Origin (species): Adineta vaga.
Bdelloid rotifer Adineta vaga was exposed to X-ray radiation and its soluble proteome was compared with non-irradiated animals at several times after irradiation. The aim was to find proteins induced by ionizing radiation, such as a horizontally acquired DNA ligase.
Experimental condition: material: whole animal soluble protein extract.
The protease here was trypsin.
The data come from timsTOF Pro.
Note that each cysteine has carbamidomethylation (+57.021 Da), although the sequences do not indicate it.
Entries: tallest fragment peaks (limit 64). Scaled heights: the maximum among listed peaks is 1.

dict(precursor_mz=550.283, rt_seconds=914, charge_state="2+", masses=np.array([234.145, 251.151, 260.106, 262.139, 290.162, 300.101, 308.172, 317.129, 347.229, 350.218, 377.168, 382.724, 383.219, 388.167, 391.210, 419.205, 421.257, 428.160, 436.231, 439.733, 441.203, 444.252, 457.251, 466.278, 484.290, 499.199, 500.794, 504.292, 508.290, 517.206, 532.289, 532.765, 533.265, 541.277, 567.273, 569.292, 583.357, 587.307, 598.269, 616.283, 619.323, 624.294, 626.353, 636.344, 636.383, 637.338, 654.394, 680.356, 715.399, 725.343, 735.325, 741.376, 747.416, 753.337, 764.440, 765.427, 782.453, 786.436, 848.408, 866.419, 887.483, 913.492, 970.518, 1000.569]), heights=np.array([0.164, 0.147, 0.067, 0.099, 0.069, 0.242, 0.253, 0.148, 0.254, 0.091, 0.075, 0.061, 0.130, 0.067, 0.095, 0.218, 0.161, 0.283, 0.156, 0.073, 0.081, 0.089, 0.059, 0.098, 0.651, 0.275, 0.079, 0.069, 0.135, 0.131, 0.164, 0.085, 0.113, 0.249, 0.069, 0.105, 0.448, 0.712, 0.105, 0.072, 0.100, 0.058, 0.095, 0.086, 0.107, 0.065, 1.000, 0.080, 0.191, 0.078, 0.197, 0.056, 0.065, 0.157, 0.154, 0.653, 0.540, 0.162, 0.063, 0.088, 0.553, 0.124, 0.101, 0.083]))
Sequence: T(+27.99)GMQAVHISK - moderate; (+27.99)-TGMQAVHISK - very weak
The site of the modification is ambiguous.
Observed mass: 1098.551 Da
Explained peaks, taking the likeliest candidate: 234.15: y2, 251.15: int(HI), 260.11: int(MQ), 300.10: b3-H2O, 308.17: int(AVH), 317.13: int(GMQ), 347.23: y3, 350.22: int(VHI), 377.17: b7^2, 382.72: y7-H2O^2, 383.22: y7-NH3^2, 388.17: int(GMQA), 421.26: int(AVHI), 428.16: b4-H2O, 436.23: int(QAVH), 457.25: y8^2, 466.28: y4-H2O, 484.29: y4, 499.20: b5-H2O, 517.21: b5, 541.28: precursor-H2O^2, 583.36: y5, 598.27: b6-H2O, 616.28: b6, 636.38: y6-H2O, 654.39: y6, 725.34: a7, 735.33: b7-H2O, 753.34: b7, 764.44: y7-H2O, 765.43: y7-NH3, 782.45: y7, 848.41: b8-H2O, 866.42: b8, 913.49: y8, 970.52: y9